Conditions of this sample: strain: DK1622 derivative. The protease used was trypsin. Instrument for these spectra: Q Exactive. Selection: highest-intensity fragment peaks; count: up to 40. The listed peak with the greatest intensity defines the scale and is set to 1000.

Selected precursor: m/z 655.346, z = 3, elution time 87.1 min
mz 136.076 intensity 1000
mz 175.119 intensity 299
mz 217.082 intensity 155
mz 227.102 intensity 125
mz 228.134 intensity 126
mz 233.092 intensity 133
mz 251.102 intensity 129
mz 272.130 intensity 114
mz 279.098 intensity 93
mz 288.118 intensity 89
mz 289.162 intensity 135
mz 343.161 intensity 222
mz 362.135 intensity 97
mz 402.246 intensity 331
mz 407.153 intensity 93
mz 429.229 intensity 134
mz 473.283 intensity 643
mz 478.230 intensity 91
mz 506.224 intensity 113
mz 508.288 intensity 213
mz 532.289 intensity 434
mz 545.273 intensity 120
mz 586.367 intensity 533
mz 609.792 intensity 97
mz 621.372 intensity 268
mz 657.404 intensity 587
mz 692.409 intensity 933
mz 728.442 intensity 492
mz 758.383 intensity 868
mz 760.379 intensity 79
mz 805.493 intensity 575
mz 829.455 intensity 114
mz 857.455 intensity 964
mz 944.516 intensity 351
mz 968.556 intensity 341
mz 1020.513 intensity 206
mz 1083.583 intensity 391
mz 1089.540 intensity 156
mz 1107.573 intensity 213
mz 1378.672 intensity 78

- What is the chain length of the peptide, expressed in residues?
  17 residues long.

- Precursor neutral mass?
  A neutral mass of 1963.016 Da follows from (m/z − 1.00728) × 3.

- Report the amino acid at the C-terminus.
  Arginine (R).

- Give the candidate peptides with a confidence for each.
  RDFLPEVYSEAALALNR
Probability correct: 0.99
Competing matches: none close

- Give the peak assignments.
  136.08 immonium Y, 857.46 b7, 758.38 b6, 473.28 y4, 657.40 y6, 586.37 y5, 728.44 y7, 532.29 b4, 944.52 y9, 402.25 y3, 175.12 y1, 1107.57 y10, 1020.51 b8, 1089.54 b9-H2O, 217.08 internal-SE, 289.16 y2, 429.23 b7^2, 233.09 internal-YS-H2O, 251.10 internal-YS, 227.10 internal-PE, 545.27 b9-H2O^2, 829.46 a7, 609.79 b10-H2O^2, 288.12 internal-SEA, 1378.67 b12
Probably mixed in: AGVDYIALSFVR [z=2] - 228.13 b3, 343.16 b4, 506.22 b5, 508.29 y4, 621.37 y5, 692.41 y6, 805.49 y7, 968.56 y8, 1083.58 y9